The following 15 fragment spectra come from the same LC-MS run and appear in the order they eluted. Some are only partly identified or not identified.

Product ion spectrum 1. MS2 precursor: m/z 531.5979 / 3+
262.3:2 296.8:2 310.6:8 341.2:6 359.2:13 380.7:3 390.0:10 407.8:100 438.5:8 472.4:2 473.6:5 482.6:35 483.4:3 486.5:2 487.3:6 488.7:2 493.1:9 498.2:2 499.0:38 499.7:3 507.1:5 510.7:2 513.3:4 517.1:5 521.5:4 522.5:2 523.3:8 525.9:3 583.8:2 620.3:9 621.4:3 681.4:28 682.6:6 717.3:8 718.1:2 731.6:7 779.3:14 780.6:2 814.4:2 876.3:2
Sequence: [TMT6plex]-HSSS[Phospho]APPPPPPGR - 35%; [TMT6plex]-HSS[Phospho]SAPPPPPPGR - 35%; [TMT6plex]-HS[Phospho]SSAPPPPPPGR - 30%
These differ only in where the modification sits.
Organism: Mus musculus
Ion assignments under the best match: 310.6: y6++, 341.2: b5-H3PO4++, 359.2: y7++, 390.0: b6-H3PO4++ or b5++, 407.8: y8++, 499.0: p-H3PO4+++, 513.3: a3, 521.5: y11-H3PO4++, 583.8: b10-H3PO4++, 620.3: y6, 621.4: y6 13C, 681.4: b11++ or b5-H3PO4, 717.3: y7, 718.1: y7 13C, 779.3: b5, 814.4: y8, 876.3: b6

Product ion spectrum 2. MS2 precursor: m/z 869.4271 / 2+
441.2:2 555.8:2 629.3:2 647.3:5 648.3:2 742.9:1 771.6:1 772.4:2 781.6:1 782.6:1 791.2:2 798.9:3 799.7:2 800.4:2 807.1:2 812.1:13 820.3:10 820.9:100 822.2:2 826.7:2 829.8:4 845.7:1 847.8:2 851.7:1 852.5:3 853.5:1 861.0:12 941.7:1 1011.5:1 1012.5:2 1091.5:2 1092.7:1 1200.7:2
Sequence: [TMT6plex]-QT[Phospho]PRSPDSTANVR - 60%; [TMT6plex]-QTPRS[Phospho]PDSTANVR - 25%
These differ only in where the modification sits.
Organism: Mus musculus
Ion assignments under the best match: 647.3: y6, 648.3: y6 13C, 820.3: p-H3PO4++, 1091.5: b7, 1092.7: b7 13C

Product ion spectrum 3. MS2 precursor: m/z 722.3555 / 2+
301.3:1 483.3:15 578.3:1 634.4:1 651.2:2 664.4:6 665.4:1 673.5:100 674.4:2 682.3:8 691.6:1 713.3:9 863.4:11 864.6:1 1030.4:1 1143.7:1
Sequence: [TMT6plex]-AIS[Phospho]PTSATSSGR - 90%
Mods: a TMT 6/10/11-plex tag on the N-terminus and phosphorylation on S3; Theoretical neutral mass: 1442.6969 Da; Organism: Mus musculus
Ion assignments: 483.3: b3-H3PO4, 578.3: y6, 673.5: p-H3PO4++, 713.3: p-H2O++, 863.4: y9, 864.6: y9 13C

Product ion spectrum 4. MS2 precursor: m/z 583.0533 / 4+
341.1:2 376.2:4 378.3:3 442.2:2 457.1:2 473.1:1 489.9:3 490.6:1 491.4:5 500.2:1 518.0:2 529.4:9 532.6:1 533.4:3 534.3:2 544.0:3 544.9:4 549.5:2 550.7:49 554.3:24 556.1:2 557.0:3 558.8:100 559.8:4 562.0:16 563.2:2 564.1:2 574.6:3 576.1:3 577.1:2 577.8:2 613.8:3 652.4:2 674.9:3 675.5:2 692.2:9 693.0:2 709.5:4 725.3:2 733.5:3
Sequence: [TMT6plex]-RPS[Phospho]ESDK[TMT6plex]EEELDK[TMT6plex] - 60%; [TMT6plex]-RPSES[Phospho]DK[TMT6plex]EEELDK[TMT6plex] - 35%
These differ only in where the modification sits.
Organism: Mus musculus
Ion assignments under the best match: 376.2: y1, 558.8: p-H3PO4++++, 674.9: y7++, 733.5: y4

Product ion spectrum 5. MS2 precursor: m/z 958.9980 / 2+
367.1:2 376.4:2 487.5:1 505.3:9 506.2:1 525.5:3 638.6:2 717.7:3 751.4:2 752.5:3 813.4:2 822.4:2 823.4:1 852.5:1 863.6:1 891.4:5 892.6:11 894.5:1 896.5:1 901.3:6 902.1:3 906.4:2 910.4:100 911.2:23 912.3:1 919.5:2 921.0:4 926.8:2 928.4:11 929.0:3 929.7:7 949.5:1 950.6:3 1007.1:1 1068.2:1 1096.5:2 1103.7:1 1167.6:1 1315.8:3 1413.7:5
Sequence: [TMT6plex]-HSAILAS[Phospho]PNPDEK[TMT6plex] - 99%
Mods: a TMT 6/10/11-plex tag on the N-terminus, phosphorylation on S7 and a TMT 6/10/11-plex tag on K13; Theoretical neutral mass: 1915.9810 Da; Organism: Mus musculus
Ion assignments: 505.3: y2, 506.2: y2 13C, 525.5: b3, 751.4: b5, 822.4: b6, 823.4: b6 13C, 891.4: b7-H3PO4, 910.4: p-H3PO4++, 928.4: y6

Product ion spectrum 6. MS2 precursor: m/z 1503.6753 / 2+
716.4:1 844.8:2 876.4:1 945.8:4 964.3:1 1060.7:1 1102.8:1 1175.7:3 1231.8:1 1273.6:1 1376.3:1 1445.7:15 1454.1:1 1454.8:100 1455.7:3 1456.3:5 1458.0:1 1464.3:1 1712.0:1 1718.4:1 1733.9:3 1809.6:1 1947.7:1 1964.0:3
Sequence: [TMT6plex]-K[TMT6plex]GAEEEEEEEDDDS[Phospho]EEEIK[TMT6plex] - 90%
Mods: a TMT 6/10/11-plex tag on the N-terminus, a TMT 6/10/11-plex tag on K1, phosphorylation on S14 and a TMT 6/10/11-plex tag on K19; Theoretical neutral mass: 3005.3370 Da; Organism: Mus musculus
Ion assignments: 1060.7: y7-H3PO4, 1175.7: y8-H3PO4, 1273.6: y8, 1454.8: p-H3PO4++, 1733.9: b11, 1964.0: b13

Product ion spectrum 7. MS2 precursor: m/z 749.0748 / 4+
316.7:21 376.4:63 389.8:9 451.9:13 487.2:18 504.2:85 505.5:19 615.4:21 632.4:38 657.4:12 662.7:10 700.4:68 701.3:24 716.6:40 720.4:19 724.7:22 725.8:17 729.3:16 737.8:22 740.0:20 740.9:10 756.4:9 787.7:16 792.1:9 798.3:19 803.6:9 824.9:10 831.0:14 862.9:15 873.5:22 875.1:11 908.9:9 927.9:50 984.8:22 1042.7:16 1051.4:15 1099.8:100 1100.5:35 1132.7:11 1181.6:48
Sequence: [TMT6plex]-K[TMT6plex]SLDS[Phospho]DES[Phospho]EDEDDDYQQK[TMT6plex] - 85%; [TMT6plex]-K[TMT6plex]S[Phospho]LDSDES[Phospho]EDEDDDYQQK[TMT6plex] - 10%
These differ only in where the modification sits.
Mods: a TMT 6/10/11-plex tag on the N-terminus, a TMT 6/10/11-plex tag on K1, phosphorylation on S5, phosphorylation on S8 and a TMT 6/10/11-plex tag on K18; Theoretical neutral mass: 2992.2720 Da; Organism: Mus musculus
Ion assignments under the best match: 316.7: y3++, 376.4: y1, 451.9: b4++, 504.2: y2, 615.4: y3-NH3, 632.4: y3, 657.4: b7++ or b2-NH3, 724.7: p-H3PO4++++, 756.4: b9-H3PO4++, 787.7: b3, 792.1: y11-H3PO4++, 862.9: b10++, 984.8: b12++, 1042.7: b13++, 1099.8: b14++, 1132.7: b15-H3PO4++, 1181.6: b15++

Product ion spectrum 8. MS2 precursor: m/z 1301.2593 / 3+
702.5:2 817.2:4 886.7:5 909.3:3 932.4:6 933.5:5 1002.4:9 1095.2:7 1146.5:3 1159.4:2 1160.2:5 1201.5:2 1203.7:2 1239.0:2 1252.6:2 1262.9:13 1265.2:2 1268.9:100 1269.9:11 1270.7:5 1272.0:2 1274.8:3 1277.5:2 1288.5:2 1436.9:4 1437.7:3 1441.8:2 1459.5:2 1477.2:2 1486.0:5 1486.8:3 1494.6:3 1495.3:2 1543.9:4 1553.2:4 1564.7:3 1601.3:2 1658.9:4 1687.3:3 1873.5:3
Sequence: [TMT6plex]-GGQDDDDAETGLT[Phospho]EGEGEGEEEK[TMT6plex]EPENLGK[TMT6plex] - 50%; [TMT6plex]-GGQDDDDAET[Phospho]GLTEGEGEGEEEK[TMT6plex]EPENLGK[TMT6plex] - 35%
These differ only in where the modification sits.
Ion assignments under the best match: 817.2: b6, 886.7: y6, 932.4: b7, 1002.4: y14++, 1095.2: y16++, 1268.9: p-H3PO4+++, 1436.9: y23-H3PO4++, 1459.5: b24-H3PO4++, 1486.0: y23++, 1494.6: y24-H3PO4++

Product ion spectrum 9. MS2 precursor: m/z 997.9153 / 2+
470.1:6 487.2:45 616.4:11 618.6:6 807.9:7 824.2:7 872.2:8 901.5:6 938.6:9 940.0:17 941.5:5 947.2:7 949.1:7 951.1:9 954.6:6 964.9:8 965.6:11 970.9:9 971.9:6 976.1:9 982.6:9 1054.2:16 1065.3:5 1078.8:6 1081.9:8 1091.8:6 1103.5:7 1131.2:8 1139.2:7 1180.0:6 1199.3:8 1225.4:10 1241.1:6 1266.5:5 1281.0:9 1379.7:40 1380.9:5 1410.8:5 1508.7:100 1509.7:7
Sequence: [TMT6plex]-EC[Carbamidomethyl]VGS[Phospho]PDPDLEPGEAN - 90%
Mods: a TMT 6/10/11-plex tag on the N-terminus, carbamidomethylation on C2 and phosphorylation on S5; Theoretical neutral mass: 1993.8179 Da; Organism: Mus musculus
Ion assignments: 487.2: y5, 616.4: y6, 618.6: b3, 941.5: y9, 1054.2: b7, 1266.5: b9, 1379.7: b10, 1380.9: b10 13C, 1410.8: b11-H3PO4, 1508.7: b11, 1509.7: b11 13C

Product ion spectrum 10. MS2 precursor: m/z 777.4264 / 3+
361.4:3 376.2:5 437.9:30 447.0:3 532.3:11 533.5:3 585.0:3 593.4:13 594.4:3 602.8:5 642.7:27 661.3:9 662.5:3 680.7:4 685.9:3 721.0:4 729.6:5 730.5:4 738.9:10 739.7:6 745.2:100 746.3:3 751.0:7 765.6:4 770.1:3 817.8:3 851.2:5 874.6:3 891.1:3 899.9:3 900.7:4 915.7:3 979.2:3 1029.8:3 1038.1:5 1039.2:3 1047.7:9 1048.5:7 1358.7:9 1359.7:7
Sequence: [TMT6plex]-MSK[TMT6plex]S[Phospho]PVDSSVLEGVK[TMT6plex] - 85%; [TMT6plex]-MS[Phospho]K[TMT6plex]SPVDSSVLEGVK[TMT6plex] - 15%
These differ only in where the modification sits.
Mods: a TMT 6/10/11-plex tag on the N-terminus, a TMT 6/10/11-plex tag on K3, phosphorylation on S4 and a TMT 6/10/11-plex tag on K15; Theoretical neutral mass: 2329.2573 Da; Organism: Mus musculus
Ion assignments under the best match: 376.2: y1, 437.9: b4-H3PO4++, 532.3: y3, 533.5: y3 13C, 593.4: b7-H3PO4++, 642.7: b7++, 661.3: y4, 685.9: b8++, 745.2: p-H3PO4+++, 851.2: b12-H3PO4++, 899.9: b12++, 1047.7: y8, 1048.5: y8 13C, 1358.7: y11

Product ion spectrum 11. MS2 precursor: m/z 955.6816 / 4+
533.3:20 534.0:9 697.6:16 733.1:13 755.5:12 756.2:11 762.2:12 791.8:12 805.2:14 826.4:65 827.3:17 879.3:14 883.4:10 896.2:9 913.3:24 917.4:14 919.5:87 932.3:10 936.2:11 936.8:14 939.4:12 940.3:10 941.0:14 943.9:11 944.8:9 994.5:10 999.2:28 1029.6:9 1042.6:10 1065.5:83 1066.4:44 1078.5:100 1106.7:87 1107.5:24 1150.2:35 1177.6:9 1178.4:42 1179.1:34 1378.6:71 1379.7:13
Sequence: [TMT6plex]-GGPEGGAAPAAPC[Carbamidomethyl]AAGSGPADTEMEEVFDHGS[Phospho]PGK[TMT6plex] - 85%
Mods: a TMT 6/10/11-plex tag on the N-terminus, carbamidomethylation on C13, phosphorylation on S32 and a TMT 6/10/11-plex tag on K35; Theoretical neutral mass: 3818.6959 Da; Organism: Mus musculus
Ion assignments: 697.6: y4 or b14++, 755.5: b7, 805.2: b17++, 826.4: b8, 827.3: b8 13C, 917.4: b20++, 919.5: y24+++, 994.5: b10, 1065.5: b11, 1066.4: b11 13C, 1106.7: y18++, 1150.2: y19++, 1178.4: y20++, 1378.6: y24++

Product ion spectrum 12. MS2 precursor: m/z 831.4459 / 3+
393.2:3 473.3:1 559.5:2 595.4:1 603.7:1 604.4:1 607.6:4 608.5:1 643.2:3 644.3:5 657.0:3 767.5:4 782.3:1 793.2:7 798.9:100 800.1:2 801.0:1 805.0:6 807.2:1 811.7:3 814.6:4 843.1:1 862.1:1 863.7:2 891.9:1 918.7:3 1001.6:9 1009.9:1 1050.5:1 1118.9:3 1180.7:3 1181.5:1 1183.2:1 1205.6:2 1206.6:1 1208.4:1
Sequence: [TMT6plex]-YPS[Phospho]LGQK[TMT6plex]PGGSDFLMK[TMT6plex] - 90%
Mods: a TMT 6/10/11-plex tag on the N-terminus, phosphorylation on S3, a TMT 6/10/11-plex tag on K7 and a TMT 6/10/11-plex tag on K16; Theoretical neutral mass: 2491.3155 Da; Organism: Mus musculus
Ion assignments: 393.2: b1, 767.5: y4, 798.9: p-H3PO4+++, 814.6: b12-H3PO4++, 918.7: y13++, 1001.6: y15-H3PO4++, 1180.7: y9

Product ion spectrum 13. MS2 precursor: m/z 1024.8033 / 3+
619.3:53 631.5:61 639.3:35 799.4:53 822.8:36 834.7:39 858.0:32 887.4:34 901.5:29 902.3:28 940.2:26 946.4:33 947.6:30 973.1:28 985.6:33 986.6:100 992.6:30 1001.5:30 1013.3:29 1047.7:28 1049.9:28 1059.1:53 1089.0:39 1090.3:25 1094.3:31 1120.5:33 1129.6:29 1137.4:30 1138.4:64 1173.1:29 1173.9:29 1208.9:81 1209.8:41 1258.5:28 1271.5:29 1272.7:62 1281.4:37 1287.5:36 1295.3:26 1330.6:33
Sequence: [Acetyl]-AASAAATAAASAATAASAASGS[Phospho]PGSGEGSAGGEK[TMT6plex] - 55%; [Acetyl]-AASAAATAAASAATAASAAS[Phospho]GSPGSGEGSAGGEK[TMT6plex] - 25%; [Acetyl]-AASAAATAAASAATAAS[Phospho]AASGSPGSGEGSAGGEK[TMT6plex] - 5%
These differ only in where the modification sits.
Organism: Mus musculus
Ion assignments under the best match: 619.3: y4, 631.5: y12++, 799.4: b10, 822.8: b21++, 858.0: y17++, 901.5: y18++, 992.6: p-H3PO4+++, 1094.3: y23++, 1120.5: b27++, 1129.6: b14, 1137.4: y24++, 1173.1: y25++, 1208.9: y26++, 1271.5: b16, 1330.6: y29++ or y13-H3PO4

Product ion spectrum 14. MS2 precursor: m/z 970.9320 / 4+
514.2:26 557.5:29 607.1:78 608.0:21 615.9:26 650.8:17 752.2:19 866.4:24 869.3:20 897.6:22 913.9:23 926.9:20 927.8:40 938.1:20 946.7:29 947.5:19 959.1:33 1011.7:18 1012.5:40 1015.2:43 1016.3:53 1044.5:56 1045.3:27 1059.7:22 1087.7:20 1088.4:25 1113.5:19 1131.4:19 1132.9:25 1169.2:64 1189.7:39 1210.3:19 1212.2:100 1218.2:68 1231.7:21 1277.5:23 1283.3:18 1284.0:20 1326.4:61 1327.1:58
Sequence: [TMT6plex]-LTVEEATASVSEGGGLQGISMK[TMT6plex]DS[Phospho]DEEDEEDD - 50%; [TMT6plex]-LTVEEATASVSEGGGLQGIS[Phospho]MK[TMT6plex]DSDEEDEEDD - 35%
These differ only in where the modification sits.
Organism: Mus musculus
Ion assignments under the best match: 866.4: b16++, 926.9: y13++, 946.7: p-H3PO4++++, 1015.2: b19++, 1044.5: b8, 1113.5: b9-H2O, 1132.9: y17++, 1169.2: y20-H3PO4++, 1189.7: y19++, 1218.2: y20++, 1277.5: y10 or y22-H3PO4++, 1326.4: y22++

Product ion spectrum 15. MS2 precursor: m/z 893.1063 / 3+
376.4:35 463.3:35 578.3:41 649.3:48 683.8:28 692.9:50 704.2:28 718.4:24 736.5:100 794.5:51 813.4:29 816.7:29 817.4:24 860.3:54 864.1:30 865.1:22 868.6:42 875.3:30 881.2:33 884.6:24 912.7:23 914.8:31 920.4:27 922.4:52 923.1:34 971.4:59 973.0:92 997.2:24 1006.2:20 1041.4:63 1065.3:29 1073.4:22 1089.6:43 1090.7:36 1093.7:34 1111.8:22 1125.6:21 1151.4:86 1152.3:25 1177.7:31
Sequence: [TMT6plex]-S[Phospho]PPLLGSESPYEDFLSADSK[TMT6plex] - 90%; [TMT6plex]-SPPLLGSES[Phospho]PYEDFLSADSK[TMT6plex] - 10%
These differ only in where the modification sits.
Mods: a TMT 6/10/11-plex tag on the N-terminus, phosphorylation on S1 and a TMT 6/10/11-plex tag on K20; Theoretical neutral mass: 2676.2977 Da; Organism: Mus musculus
Ion assignments under the best match: 376.4: y1, 463.3: y2, 649.3: y4, 718.4: y5-H2O, 736.5: y5, 794.5: y12++, 860.3: p-H3PO4+++, 971.4: b15++, 1006.2: b16-H2O++, 1111.8: y8, 1151.4: b19++, 1177.7: b9

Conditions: The sample originates from Mus musculus. Conditions of this sample: material: striatum; treatment: L-DOPA; extract: phosphopeptide enrichment (Fe-NTA). Enzyme used for proteolysis: trypsin. Which instrument and fragmentation? Orbitrap Fusion and CID. Fragment masses are of low resolution, good to about 0.5 m/z.